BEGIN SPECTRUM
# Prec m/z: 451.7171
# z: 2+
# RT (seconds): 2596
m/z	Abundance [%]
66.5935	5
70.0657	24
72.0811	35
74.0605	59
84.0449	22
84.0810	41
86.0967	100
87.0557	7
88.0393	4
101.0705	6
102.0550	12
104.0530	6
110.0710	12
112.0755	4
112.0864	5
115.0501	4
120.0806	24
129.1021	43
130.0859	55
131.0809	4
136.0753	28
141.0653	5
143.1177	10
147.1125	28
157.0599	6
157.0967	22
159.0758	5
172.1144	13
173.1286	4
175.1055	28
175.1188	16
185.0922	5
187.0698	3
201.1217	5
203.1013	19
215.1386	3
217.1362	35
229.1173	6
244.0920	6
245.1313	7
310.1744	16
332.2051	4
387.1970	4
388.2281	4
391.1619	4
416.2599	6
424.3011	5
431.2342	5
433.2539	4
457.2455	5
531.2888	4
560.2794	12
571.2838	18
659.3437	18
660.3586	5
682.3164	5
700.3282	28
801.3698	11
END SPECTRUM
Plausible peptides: {"TTENFYK": 0.99}
Mods: none | Elemental formula: C41H59N9O14 | Theoretical neutral mass: 901.4181 Da | Intensity explained: 52% | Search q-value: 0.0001 | From protein: Peptidyl-prolyl cis-trans isomerase CYP7 (CPR7, P47103) | Measured neutral mass: 901.420 Da | Residues the ladder does not order: none
Explained peaks: y1 at 147.1125, y2 at 310.1744, y3 at 457.2455, y4 at 571.2838, y5 at 700.3282, y6 at 801.3698, b2 at 203.1013, y1-H2O at 129.1021, y1-NH3 at 130.0859, y5-H2O at 682.3164, b2-H2O at 185.0922, a1 at 74.0605, a2 at 175.1055, internal ENF at 391.1619, imm(E-H2O) at 84.0449, imm(K-NH3) at 84.0810, imm(N) at 87.0557, imm(E) at 102.0550, imm(F) at 120.0806, imm(Y) at 136.0753

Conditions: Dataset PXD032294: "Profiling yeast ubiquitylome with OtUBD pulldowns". Organism(s): Saccharomyces cerevisiae. Recorded for this sample: material: whole cell lysate, affinity pulldown eluate; medium: YPD; time: mid-exponential phase. The protein sample was treated with trypsin for digestion. Measurements were performed with Q Exactive as the instrument.